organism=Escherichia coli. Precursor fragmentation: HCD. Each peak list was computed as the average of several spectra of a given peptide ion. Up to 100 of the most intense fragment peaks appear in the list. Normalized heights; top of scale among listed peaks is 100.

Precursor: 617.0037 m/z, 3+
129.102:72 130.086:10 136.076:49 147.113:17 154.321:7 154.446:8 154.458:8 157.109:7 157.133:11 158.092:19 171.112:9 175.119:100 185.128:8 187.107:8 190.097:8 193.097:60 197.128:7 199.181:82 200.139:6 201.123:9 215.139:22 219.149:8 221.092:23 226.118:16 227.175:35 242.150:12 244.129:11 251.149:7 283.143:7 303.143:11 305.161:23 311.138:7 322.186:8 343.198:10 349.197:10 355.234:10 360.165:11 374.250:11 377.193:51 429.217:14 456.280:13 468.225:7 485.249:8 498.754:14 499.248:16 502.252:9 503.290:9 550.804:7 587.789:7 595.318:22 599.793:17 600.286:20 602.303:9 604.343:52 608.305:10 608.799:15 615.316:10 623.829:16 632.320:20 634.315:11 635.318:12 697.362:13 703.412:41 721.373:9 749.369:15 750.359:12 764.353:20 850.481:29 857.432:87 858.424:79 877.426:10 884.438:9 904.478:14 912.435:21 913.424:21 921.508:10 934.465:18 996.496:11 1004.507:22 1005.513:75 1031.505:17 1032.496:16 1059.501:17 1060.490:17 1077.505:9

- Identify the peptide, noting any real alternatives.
  1) VDKIFGPGNAFVTEAKR [confident, 99%]

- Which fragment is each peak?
  - 175.119: y(1)
- 374.250: y(3)
- 503.290: y(4)
- 604.343: y(5)
- 703.412: y(6)
- 850.481: y(7)
- 921.508: y(8)
- 595.318: y(11)^2
- 623.829: y(12)^2
- 697.362: y(13)^2
- 343.198: b(3)
- 456.280: b(4)
- 157.109: y(1)-18
- 158.092: y(1)-17
- 904.478: y(8)-17
- 615.316: y(12)-17^2
- 187.107: a(2)

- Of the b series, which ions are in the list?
  b3 and b4.

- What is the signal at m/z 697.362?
  Peak at m/z 697.362, assigned y(13)^2: the last 13 residues (FGPGNAFVTEAKR), charge 2+.